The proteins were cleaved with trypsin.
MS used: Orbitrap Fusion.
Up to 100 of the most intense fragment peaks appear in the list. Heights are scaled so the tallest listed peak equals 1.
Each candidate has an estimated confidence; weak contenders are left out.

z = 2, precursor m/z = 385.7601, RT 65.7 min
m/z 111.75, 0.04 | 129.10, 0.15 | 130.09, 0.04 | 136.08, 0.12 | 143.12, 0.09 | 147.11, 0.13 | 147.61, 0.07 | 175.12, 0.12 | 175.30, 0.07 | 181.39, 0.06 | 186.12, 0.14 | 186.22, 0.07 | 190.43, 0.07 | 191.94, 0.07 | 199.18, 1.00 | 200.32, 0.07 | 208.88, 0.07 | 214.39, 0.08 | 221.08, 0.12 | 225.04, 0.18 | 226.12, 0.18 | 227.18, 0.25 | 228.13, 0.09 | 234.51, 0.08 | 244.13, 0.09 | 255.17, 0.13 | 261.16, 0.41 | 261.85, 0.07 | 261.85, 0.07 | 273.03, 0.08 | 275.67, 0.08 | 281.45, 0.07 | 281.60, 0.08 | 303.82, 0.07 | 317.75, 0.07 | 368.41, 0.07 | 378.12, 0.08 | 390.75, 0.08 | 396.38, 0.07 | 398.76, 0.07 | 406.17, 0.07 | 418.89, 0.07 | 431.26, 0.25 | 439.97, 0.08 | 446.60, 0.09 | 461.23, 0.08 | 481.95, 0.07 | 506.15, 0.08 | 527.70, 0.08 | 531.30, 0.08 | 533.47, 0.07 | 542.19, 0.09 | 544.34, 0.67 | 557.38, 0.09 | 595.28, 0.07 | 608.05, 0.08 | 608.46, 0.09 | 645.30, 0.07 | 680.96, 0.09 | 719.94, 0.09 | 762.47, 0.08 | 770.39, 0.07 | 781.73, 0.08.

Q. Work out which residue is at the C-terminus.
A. It is lysine (K).

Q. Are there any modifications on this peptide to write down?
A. No, none.

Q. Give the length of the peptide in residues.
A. It contains 7 residues.

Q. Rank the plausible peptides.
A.
1) LILGINK (90%)

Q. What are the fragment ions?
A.
ion	m/z
y1-H2O	129.10
y1-NH3	130.09
y1	147.11
a2	199.18
b2	227.18
y2-NH3	244.13
y2	261.16
y4	431.26
y5	544.34

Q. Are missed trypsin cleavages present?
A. Missed sites: 0.

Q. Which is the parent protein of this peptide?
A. Uncharacterized protein (CHLRE_06g278125v5, A0A2K3DNX1), residues 475 to 481 (other genes whose proteins hold it: 1).

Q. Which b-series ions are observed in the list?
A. b2.